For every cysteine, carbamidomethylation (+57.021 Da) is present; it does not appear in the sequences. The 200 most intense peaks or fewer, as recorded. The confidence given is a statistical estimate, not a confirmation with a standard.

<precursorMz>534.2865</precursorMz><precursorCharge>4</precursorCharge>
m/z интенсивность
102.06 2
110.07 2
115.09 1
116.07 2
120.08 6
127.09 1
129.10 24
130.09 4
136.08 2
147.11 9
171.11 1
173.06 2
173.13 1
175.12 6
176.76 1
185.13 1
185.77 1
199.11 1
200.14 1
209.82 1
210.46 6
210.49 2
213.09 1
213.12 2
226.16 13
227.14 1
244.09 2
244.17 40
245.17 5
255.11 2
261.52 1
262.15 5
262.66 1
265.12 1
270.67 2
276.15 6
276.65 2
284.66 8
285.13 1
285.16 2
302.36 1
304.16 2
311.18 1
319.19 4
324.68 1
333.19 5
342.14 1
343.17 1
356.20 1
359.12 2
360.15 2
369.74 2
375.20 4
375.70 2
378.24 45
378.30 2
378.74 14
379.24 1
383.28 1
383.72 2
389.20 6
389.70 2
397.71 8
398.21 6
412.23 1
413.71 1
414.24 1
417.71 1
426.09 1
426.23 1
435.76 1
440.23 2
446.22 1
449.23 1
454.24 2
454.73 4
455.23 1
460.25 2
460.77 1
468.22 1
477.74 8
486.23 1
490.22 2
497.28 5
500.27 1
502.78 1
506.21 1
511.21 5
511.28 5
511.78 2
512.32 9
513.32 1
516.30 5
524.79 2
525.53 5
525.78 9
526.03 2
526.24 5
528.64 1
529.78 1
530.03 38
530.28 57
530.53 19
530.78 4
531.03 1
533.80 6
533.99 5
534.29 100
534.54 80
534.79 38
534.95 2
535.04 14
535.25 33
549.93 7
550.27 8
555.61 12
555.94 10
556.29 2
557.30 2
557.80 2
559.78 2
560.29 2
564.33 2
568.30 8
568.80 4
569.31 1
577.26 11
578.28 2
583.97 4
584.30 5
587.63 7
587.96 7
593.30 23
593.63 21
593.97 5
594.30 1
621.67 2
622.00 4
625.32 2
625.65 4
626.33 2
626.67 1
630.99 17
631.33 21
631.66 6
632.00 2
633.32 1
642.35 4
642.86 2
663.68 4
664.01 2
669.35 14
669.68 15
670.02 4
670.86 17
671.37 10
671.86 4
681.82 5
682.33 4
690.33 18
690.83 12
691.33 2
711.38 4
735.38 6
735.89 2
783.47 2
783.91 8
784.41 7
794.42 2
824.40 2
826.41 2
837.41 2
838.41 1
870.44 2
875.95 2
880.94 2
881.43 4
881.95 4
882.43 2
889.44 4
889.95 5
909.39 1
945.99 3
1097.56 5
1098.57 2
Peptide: KERGPPEGGLNEDERLLPK
Assignment confidence: confident, 99%
Calculated monoisotopic mass: 2133.1178 Da
Intensity explained: 54%
Cleavages seen: 15 of 18
From protein: Tyrosine-protein kinase ABL1 (ABL1, P00519)
Location: 575-593
Protein's organism: Homo sapiens
Precursor neutral mass: 2133.117 Da
Residues the ladder does not order: E2-R3, G4-P5, E14-R15
What each peak is: 102.06 is imm. E, 129.10 is y1-18, 130.09 is y1-17, 147.11 is y1, 171.11 is internal-GL, 226.16 is y2-18, 227.14 is y2-17, 244.09 is internal-NE, 244.17 is y2, 245.17 is y2 M+1, 276.15 is b5-17(2+), 276.65 is b5-17(2+) M+1, 284.66 is b5(2+), 285.16 is b5(2+) M+1, 311.18 is internal-RGP, 324.68 is b6-17(2+), 333.19 is b6(2+), 343.17 is internal-ERG, 359.12 is internal-NED, 378.24 is y6(2+), 378.74 is y6(2+) M+1, 383.28 is internal-RLL, 389.20 is b7-17(2+), 389.70 is b7-17(2+) M+1, 397.71 is b7(2+), 398.21 is b7(2+) M+1, 414.24 is b3, 417.71 is b8-17(2+), 435.76 is y7(2+), 440.23 is internal-ERGP, 446.22 is b9-17(2+), 454.24 is b4-17, 454.73 is b9(2+), 500.27 is y8(2+), 511.28 is b10(2+), 511.78 is b10(2+) M+1, 512.32 is internal-ERLL, 513.32 is internal-ERLL M+1, 529.78 is precursor-18(4+), 530.03 is precursor-17(4+), 530.28 is precursor-17(4+) M+1, 530.53 is precursor-17(4+) M+2, 530.78 is precursor-17(4+) M+3, 555.61 is b15(3+), 555.94 is b15(3+) M+1, 557.30 is y9(2+), 557.80 is y9(2+) M+1, 559.78 is b11-17(2+), 560.29 is b11-17(2+) M+1, 568.30 is b11(2+), 593.30 is b16(3+), 593.63 is b16(3+) M+1, 593.97 is b16(3+) M+2, 594.30 is b16(3+) M+3, 630.99 is b17(3+), 631.33 is b17(3+) M+1, 631.66 is b17(3+) M+2, 632.00 is b17(3+) M+3, 642.35 is y11(2+), 642.86 is y11(2+) M+1, 669.35 is y18(3+), 669.68 is y18(3+) M+1, 670.02 is y18(3+) M+2, 670.86 is y12(2+), 671.37 is y12(2+) M+1, 681.82 is b13-17(2+), 690.33 is b13(2+), 690.83 is b13(2+) M+1, 691.33 is b13(2+) M+2, 735.38 is y13(2+), 735.89 is y13(2+) M+1, 783.91 is y14(2+), 784.41 is y14(2+) M+1, 794.42 is b7, 824.40 is b15-17(2+), 880.94 is b16-17(2+), 889.44 is b16(2+), 889.95 is b16(2+) M+1, 945.99 is b17(2+)

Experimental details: Source organism: Homo sapiens. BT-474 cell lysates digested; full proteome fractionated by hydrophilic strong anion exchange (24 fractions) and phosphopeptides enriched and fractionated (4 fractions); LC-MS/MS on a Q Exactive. The sample: material: cultured breast cancer cells. The peptides come from proteins digested with trypsin. Peptide fragmentation: HCD.